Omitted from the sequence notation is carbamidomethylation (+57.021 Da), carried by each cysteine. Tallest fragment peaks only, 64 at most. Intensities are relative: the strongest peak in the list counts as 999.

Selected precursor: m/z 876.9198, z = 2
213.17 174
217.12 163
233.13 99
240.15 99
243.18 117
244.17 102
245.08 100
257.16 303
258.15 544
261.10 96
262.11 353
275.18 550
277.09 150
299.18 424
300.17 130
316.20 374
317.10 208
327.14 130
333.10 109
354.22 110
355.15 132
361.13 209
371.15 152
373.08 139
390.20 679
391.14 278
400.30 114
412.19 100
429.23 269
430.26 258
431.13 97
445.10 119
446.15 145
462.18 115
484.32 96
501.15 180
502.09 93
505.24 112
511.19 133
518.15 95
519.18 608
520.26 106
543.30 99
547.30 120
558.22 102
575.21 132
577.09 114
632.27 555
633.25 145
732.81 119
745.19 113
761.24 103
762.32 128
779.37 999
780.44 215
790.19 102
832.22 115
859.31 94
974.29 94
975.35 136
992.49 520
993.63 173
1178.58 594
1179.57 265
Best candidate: LANM(+15.99)EWNVFLEDQK (0.99)
PTMs: oxidation on M4 | Calculated monoisotopic mass: 1751.8189 Da | Error: +3.5 ppm | Share of listed intensity explained: 56% | Bonds covered: 9 of 13 | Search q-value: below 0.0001 | Source protein: Dipeptide-binding protein DppE (dppE, P26906) | Residues: 421-434 | Residues whose order the peaks leave open: L1-N3, N7-V8, Q13-K14
Ion assignments: 257.16 = y2-H2O, 258.15 = y2-NH3, 275.18 = y2, 299.18 = b3, 390.20 = y3, 429.23 = b4-NH3, 446.15 = b4, 519.18 = y4, 520.26 = y4 iso1, 547.30 = a5, 558.22 = b5-NH3, 575.21 = b5, 632.27 = y5, 633.25 = y5 iso1, 761.24 = b6, 762.32 = y6-NH3, 779.37 = y6, 780.44 = y6 iso1, 992.49 = y8, 993.63 = y8 iso1, 1178.58 = y9, 1179.57 = y9 iso1

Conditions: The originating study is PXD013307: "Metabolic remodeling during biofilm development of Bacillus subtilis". The sample under study is from Bacillus subtilis subsp. subtilis NCIB 3610 = ATCC 6051 = DSM 10. Experimental condition: strain: NCIB 3610; material: pellicle biofilm cells; time: 32 h. The proteins were cleaved with trypsin. Fragmentation was done with HCD. The fragment scans are low resolution (about ±0.5 m/z).